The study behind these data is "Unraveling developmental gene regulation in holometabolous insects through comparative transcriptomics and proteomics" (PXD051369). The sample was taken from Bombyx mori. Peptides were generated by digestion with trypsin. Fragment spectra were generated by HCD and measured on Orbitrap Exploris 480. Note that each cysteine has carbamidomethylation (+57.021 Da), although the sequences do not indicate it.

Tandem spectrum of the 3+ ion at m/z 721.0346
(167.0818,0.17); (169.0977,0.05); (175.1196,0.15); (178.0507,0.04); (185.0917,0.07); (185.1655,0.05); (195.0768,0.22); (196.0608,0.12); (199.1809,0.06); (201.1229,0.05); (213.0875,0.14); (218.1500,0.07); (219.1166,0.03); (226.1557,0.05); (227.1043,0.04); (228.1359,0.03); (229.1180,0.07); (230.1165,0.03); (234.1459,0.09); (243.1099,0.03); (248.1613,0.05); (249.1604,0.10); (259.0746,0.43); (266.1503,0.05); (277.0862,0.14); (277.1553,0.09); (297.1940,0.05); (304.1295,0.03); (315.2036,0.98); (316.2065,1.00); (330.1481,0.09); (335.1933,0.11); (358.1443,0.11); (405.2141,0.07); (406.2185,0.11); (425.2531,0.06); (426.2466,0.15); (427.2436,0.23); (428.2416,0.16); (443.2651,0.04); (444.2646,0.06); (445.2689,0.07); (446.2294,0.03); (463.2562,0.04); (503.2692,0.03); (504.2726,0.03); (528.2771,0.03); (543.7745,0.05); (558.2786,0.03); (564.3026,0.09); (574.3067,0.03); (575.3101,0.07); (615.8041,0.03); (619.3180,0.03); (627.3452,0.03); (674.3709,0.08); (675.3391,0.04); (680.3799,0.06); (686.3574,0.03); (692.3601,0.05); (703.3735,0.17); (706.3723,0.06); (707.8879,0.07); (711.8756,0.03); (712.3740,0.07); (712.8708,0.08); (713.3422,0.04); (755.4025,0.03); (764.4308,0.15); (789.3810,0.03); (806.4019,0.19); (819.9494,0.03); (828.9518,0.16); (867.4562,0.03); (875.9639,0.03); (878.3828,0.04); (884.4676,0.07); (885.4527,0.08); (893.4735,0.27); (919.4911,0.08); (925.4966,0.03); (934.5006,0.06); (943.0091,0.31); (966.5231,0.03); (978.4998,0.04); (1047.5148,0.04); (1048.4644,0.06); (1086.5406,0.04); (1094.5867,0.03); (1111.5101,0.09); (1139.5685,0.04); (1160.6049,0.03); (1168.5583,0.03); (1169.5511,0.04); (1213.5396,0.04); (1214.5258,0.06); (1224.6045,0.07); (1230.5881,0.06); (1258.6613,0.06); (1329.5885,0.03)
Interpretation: EM(ox)VEELRPEIINQTQTSK (confidence 0.99)
Precursor mass error: +4.0 ppm; Matched intensity: 31%; Backbone bonds with an ion: 13 of 17; Neutral mass: 2160.082 Da; Order not fixed by the main ion series: E1-M2, P8-I10, S17-K18
Annotated peaks: 213.0875 b2-CH4SO, 234.1459 y2, 259.0746 b2-H2O, 277.0862 b2, 335.1933 y3, 358.1443 b3-H2O, 446.2294 y4-NH3, 463.2562 y4, 528.2771 int(EELR), 564.3026 y5, 675.3391 y6-NH3, 692.3601 y6, 707.8879 y12 2+, 764.4308 y13 2+, 789.3810 y7-NH3, 806.4019 y7, 819.9494 y14-H2O 2+, 828.9518 y14 2+, 884.4676 y15-H2O 2+, 893.4735 y15 2+, 919.4911 y8, 934.5006 y16-NH3 2+, 943.0091 y16 2+, 1111.5101 b9-H2O, 1224.6045 b10-H2O, 1258.6613 y11